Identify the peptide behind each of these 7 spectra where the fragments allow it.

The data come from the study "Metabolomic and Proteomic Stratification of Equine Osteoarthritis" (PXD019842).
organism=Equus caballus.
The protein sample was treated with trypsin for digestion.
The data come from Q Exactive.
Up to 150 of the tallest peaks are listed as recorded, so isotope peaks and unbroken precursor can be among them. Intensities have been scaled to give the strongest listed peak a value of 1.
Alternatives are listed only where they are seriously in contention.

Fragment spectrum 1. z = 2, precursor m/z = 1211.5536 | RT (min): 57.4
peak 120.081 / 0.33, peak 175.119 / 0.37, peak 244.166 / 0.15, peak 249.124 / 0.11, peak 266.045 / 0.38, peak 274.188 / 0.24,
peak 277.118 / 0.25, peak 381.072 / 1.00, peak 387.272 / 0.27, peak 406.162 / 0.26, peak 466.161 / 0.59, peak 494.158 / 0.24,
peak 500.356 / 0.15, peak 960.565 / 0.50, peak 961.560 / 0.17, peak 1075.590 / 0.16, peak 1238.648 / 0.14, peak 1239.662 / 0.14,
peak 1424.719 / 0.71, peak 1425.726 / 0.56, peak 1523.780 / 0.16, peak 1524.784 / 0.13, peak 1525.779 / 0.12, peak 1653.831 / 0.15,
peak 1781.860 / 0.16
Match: NC(+47.98)DLFEEVGEYDFQNALIVR
Est. probability: 0.90
Mass error: +5.4 ppm
Organism: Equus caballus
Assigned peaks: y1 (175.119), y2 (274.188), y3 (387.272), y4 (500.356), y8 (960.565), y9 (1075.590), y10 (1238.648), y12 (1424.719), y13 (1523.780), y15 (1781.860), b2 (266.045), b3 (381.072), b4 (494.158), a4 (466.161), internal FE-CO (249.124), internal FE (277.118), internal FEE (406.162), imm. F (120.081), y8 13C (961.560), y10 13C (1239.662), y12 13C (1425.726), y13 13C (1524.784), y13 13C2 (1525.779)

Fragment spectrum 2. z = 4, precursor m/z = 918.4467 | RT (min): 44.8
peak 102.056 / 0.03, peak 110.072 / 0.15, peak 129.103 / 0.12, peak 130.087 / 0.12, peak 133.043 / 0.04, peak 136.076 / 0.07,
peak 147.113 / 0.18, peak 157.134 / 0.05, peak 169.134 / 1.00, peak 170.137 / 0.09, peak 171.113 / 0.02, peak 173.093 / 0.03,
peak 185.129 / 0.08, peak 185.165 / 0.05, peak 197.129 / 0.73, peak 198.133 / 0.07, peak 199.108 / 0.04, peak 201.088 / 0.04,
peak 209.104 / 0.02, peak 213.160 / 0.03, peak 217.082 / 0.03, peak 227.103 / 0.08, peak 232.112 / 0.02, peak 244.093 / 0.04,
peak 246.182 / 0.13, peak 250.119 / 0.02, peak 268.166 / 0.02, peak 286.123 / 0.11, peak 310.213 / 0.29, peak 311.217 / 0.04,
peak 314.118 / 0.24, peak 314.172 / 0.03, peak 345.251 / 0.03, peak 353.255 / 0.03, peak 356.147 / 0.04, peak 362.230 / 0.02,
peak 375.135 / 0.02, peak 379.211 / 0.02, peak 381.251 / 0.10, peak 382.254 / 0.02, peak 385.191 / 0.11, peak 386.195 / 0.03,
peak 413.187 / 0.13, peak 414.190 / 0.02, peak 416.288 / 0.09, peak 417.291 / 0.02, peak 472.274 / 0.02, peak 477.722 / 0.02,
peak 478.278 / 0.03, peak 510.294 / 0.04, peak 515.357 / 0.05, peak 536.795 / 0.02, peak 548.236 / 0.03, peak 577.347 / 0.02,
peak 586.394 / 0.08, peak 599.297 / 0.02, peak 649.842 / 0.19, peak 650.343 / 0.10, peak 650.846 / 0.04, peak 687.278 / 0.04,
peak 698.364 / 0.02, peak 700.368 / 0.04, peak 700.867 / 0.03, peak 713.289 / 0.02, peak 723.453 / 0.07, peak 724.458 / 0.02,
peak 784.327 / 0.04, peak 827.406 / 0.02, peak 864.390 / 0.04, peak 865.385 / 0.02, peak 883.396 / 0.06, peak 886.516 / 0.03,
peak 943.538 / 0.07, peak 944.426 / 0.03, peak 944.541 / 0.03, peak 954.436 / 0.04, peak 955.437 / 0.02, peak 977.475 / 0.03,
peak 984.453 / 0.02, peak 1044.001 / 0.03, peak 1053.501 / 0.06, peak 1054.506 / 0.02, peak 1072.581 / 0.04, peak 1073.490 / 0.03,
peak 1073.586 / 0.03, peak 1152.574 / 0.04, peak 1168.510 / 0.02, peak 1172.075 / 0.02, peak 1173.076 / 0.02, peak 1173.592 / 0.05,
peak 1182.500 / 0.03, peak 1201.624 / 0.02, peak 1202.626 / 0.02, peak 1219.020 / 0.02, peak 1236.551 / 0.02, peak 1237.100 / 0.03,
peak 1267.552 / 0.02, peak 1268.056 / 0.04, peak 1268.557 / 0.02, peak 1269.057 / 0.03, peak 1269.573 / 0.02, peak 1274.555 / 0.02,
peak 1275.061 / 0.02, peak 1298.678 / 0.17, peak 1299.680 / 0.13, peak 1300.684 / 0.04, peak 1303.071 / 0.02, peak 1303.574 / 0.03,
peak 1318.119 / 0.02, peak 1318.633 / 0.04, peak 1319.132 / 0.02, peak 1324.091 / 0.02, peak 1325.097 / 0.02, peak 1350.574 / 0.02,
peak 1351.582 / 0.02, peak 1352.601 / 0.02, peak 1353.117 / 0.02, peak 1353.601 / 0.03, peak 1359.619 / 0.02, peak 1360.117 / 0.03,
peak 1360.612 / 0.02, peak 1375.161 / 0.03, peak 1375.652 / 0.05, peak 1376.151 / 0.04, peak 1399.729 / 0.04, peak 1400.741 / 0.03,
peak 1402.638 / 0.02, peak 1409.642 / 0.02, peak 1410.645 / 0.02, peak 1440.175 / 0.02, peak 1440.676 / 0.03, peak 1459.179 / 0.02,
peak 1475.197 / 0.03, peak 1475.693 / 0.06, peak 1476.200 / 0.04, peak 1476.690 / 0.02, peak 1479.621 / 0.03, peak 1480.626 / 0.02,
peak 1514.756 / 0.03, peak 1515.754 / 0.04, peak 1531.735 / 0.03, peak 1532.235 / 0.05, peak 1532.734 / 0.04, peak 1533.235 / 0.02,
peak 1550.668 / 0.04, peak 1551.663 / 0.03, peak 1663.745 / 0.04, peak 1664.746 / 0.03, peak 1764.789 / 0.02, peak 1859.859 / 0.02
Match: no reliable match

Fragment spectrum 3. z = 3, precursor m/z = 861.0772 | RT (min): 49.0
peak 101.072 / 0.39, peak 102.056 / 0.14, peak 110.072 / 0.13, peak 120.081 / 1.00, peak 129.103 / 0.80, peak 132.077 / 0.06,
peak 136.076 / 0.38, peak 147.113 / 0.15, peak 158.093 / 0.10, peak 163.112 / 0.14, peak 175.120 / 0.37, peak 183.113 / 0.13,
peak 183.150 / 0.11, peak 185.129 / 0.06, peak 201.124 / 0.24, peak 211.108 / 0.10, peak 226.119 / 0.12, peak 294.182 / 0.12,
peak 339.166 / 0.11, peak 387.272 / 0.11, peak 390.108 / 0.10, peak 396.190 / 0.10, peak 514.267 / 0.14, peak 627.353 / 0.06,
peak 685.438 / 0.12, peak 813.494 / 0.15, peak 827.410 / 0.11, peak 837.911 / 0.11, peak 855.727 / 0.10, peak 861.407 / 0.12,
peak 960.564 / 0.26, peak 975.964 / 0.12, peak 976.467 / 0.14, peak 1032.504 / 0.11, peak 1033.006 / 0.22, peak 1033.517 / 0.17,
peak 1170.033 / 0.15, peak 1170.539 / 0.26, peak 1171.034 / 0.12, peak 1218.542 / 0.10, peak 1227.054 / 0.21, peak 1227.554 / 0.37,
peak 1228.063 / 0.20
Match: KNC(+57.02)DLFEEVGEYDFQNALIVR with a sodium ion in place of a proton (+21.982 Da); the site is not settled
Est. probability: 0.90
Organism: Equus caballus
Assigned peaks: y1 (175.120), y3 (387.272), y6 (685.438), y7 (813.494), y8 (960.564), y14²⁺ (837.911), y16²⁺ (975.964), y17²⁺ (1032.504), y19²⁺ (1170.033), y20²⁺ (1227.054), y1-NH3 (158.093), y20-NH3²⁺ (1218.542), b2-NH3 (226.119), internal AL (185.129), internal NC(+57.02)D (390.108), imm. Q (101.072), imm. E (102.056), imm. F (120.081), imm. Y (136.076), y16²⁺ 13C (976.467), y17²⁺ 13C (1033.006), y17²⁺ 13C2 (1033.517), y19²⁺ 13C (1170.539), y19²⁺ 13C2 (1171.034), y20²⁺ 13C (1227.554), y20²⁺ 13C2 (1228.063)

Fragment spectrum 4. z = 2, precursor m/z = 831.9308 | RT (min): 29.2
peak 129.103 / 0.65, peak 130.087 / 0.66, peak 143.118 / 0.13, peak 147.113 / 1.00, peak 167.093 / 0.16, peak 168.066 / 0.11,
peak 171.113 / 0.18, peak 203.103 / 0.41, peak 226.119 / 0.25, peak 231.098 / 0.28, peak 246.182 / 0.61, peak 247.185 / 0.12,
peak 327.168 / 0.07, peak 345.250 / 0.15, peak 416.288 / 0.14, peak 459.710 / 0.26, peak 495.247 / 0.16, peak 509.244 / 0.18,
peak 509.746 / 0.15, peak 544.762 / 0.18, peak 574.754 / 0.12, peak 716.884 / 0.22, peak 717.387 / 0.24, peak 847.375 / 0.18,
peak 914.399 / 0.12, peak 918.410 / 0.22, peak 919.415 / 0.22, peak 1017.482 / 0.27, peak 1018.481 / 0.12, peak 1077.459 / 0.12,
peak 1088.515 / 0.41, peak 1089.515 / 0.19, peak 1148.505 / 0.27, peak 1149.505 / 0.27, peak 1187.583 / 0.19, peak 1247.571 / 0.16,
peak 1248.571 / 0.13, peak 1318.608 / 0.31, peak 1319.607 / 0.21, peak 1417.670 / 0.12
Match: TEPQTH(+57.02)YYAVAVVK
Est. probability: 0.70
Competing matches: other 0.30
Assigned peaks: y1 (147.113), y2 (246.182), y3 (345.250), y4 (416.288), y12²⁺ (716.884), b2 (231.098), b7 (914.399), b8 (1077.459), b9 (1148.505), b9²⁺ (574.754), b10 (1247.571), b11 (1318.608), b12 (1417.670), y1-H2O (129.103), y1-NH3 (130.087), a2 (203.103), internal AV-CO (143.118), internal AV (171.113), internal PQ (226.119), internal PQT (327.168), internal PQTH(+57.02)YY (847.375), y2 13C (247.185), y12²⁺ 13C (717.387), b9 13C (1149.505), b10 13C (1248.571), b11 13C (1319.607)

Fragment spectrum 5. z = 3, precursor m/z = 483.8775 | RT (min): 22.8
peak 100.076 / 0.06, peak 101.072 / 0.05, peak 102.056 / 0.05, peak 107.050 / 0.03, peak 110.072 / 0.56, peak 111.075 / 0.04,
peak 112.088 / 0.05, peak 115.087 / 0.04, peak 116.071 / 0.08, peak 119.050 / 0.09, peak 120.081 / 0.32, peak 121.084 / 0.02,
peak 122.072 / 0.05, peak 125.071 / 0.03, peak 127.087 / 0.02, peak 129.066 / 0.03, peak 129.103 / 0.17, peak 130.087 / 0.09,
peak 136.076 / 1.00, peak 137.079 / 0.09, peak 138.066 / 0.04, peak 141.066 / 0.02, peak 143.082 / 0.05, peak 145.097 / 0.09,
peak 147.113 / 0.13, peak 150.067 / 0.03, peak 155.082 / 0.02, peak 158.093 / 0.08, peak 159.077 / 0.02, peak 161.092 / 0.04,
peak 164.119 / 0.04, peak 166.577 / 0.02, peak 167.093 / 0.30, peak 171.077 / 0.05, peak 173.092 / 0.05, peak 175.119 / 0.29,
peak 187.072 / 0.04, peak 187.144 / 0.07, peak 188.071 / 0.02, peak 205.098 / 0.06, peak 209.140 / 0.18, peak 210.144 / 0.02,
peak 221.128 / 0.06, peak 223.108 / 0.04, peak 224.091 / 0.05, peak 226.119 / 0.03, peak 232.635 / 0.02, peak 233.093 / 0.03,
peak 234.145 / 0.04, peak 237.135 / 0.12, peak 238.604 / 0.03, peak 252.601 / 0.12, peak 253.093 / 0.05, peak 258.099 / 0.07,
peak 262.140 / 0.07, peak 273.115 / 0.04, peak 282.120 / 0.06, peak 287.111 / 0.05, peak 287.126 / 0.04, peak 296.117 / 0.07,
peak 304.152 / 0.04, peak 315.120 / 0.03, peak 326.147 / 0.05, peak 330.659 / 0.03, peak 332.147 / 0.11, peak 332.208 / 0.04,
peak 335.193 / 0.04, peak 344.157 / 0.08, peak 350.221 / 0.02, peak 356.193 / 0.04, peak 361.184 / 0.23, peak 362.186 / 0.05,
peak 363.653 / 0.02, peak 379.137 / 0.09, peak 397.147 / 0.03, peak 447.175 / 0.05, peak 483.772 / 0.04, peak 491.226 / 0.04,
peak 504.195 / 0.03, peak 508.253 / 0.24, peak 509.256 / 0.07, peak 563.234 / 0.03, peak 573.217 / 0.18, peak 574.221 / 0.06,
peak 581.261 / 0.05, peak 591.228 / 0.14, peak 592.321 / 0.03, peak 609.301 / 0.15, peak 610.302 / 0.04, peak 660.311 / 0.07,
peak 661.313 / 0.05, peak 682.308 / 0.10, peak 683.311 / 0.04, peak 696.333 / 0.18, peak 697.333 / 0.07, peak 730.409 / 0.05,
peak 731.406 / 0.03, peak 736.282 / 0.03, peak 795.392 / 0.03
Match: (+57.02)-HHDGSYSTFGER
Est. probability: 0.60
Competing matches: HH(+57.02)DGSYSTFGER 0.10; other 0.30
The fragments leave the site open.
Assigned peaks (best match): y1 (175.119), y3 (361.184), y4 (508.253), y5 (609.301), y6 (696.333), b2 (332.147), b2²⁺ (166.577), b3 (447.175), b3²⁺ (224.091), b4 (504.195), b4²⁺ (252.601), b5 (591.228), b5²⁺ (296.117), y1-NH3 (158.093), y3-NH3 (344.157), y4-NH3 (491.226), b5-H2O (573.217), b5-H2O²⁺ (287.111), b6-H2O (736.282), a1 (167.093), a2 (304.152), a5 (563.234), internal GE-CO (159.077), internal GE (187.072), internal FG (205.098), internal HD (253.093), internal HDGS (397.147), imm. E (102.056), imm. H (110.072), imm. R-NH3 (112.088), imm. F (120.081), imm. Y (136.076), imm. H 13C (111.075), imm. F 13C (121.084), imm. Y 13C (137.079), y3 13C (362.186), y4 13C (509.256), b5-H2O 13C (574.221), y5 13C (610.302), y6 13C (697.333)

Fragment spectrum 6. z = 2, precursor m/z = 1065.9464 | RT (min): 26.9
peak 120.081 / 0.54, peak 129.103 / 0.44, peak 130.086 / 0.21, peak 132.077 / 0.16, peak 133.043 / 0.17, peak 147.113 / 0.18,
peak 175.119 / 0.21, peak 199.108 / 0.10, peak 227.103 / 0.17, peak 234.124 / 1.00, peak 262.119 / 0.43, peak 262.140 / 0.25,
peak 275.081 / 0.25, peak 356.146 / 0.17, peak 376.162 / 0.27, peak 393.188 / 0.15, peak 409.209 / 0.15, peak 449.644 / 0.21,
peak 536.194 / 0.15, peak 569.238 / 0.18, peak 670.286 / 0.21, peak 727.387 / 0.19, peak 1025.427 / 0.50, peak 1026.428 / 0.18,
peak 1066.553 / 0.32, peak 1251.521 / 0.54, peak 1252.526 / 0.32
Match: (+57.02)-GFNC(+57.02)ESKPEPEETC(+57.02)FDK
Est. probability: 0.75
Competing matches: other 0.25
Assigned peaks: y1 (147.113), y2 (262.140), y3 (409.209), y4 (569.238), y5 (670.286), y8 (1025.427), y10 (1251.521), b2 (262.119), b3 (376.162), b4 (536.194), y1-H2O (129.103), y1-NH3 (130.086), a2 (234.124), internal PE-CO (199.108), internal PE (227.103), internal NC(+57.02) (275.081), internal EPE (356.146), imm. F (120.081), imm. C(cam) (133.043), y8 13C (1026.428), y10 13C (1252.526)

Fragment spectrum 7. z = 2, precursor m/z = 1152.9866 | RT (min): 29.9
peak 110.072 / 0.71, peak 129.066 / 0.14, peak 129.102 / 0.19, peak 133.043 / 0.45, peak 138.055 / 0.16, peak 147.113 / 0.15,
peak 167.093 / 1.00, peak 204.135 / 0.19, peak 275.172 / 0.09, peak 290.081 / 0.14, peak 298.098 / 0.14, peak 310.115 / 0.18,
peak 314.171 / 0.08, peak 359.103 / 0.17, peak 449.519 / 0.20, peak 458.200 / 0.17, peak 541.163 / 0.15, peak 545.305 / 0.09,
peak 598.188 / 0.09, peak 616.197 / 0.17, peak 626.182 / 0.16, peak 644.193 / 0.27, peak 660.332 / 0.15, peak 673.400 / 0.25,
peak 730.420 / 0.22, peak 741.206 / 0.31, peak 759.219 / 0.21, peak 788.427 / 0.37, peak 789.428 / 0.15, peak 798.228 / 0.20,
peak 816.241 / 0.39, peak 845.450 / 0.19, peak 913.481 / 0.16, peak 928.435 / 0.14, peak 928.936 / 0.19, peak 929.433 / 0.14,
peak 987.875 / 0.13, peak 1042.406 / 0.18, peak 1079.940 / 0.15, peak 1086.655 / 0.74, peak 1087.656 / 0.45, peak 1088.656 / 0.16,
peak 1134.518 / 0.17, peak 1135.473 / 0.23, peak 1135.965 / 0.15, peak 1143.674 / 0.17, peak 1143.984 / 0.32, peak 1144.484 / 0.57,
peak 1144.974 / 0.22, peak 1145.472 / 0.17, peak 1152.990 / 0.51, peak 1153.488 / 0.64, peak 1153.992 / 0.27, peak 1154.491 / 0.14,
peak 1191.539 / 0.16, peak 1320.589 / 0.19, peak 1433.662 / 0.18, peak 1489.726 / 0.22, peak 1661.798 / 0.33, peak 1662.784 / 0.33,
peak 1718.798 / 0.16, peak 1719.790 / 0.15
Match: EC(+57.02)C(+57.02)H(+57.02)GDLLEC(+57.02)ADDRADLAK
Est. probability: 0.30
Competing matches: EC(+57.02)C(+57.02)HGDLLE(+57.02)C(+57.02)ADDRADLAK 0.15; EC(+57.02)C(+57.02)HGDLLEC(+57.02)AD(+57.02)DRADLAK 0.10; EC(+57.02)C(+57.02)HGD(+57.02)LLEC(+57.02)ADDRADLAK 0.05; other 0.40
The fragments leave the site open.
Assigned peaks (best match): y1 (147.113), y6 (673.400), y7 (788.427), y10 (1134.518), y13 (1489.726), y16²⁺ (928.435), b2 (290.081), b4 (644.193), b6 (816.241), b8 (1042.406), b16²⁺ (987.875), b18²⁺ (1079.940), y1-H2O (129.102), b4-H2O (626.182), b6-H2O (798.228), a4 (616.197), precursor-H2O²⁺ (1143.984), precursor-NH3²⁺ (1144.484), precursor²⁺ (1152.990), internal ADDR (458.200), imm. H (110.072), imm. C(cam) (133.043), y7 13C (789.428), y16²⁺ 13C (928.936), y16²⁺ 13C2 (929.433), precursor²⁺ 13C (1153.488), precursor²⁺ 13C2 (1153.992), precursor²⁺ 13C3 (1154.491)